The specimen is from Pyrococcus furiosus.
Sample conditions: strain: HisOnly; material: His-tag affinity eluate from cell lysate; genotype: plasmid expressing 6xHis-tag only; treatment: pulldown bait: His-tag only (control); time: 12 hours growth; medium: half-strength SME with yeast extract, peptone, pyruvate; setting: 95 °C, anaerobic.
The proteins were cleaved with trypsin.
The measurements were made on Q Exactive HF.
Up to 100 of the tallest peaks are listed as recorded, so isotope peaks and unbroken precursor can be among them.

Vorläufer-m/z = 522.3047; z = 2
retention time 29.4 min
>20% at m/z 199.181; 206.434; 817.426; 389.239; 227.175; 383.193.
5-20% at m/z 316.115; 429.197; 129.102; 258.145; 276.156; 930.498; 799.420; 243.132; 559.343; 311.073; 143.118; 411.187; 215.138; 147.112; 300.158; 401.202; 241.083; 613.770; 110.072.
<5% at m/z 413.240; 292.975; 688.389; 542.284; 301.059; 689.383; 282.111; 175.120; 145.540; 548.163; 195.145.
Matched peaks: 199.181: a2 | 817.426: y7 | 389.239: y3 | 227.175: b2 | 316.115: internal EEG | 429.197: internal LEEG | 129.102: y1-H2O | 258.145: y2-H2O | 276.156: y2 | 930.498: y8 | 799.420: y7-H2O | 243.132: internal LE | 559.343: y5 | 215.138: internal LE-CO | 147.112: y1 | 413.240: internal EGII | 688.389: y6 | 542.284: b5
Possible sequences:
* LLEEGIIEK | 99%
Mods: none
Theoretical neutral mass: 1042.5910 Da
Precursor mass error: +3.7 ppm
Explained intensity: 65%
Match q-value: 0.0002
From protein: Uncharacterized HTH-type transcriptional regulator PF0250 (PF0250, Q8U445)
Order not fixed by the main ion series: none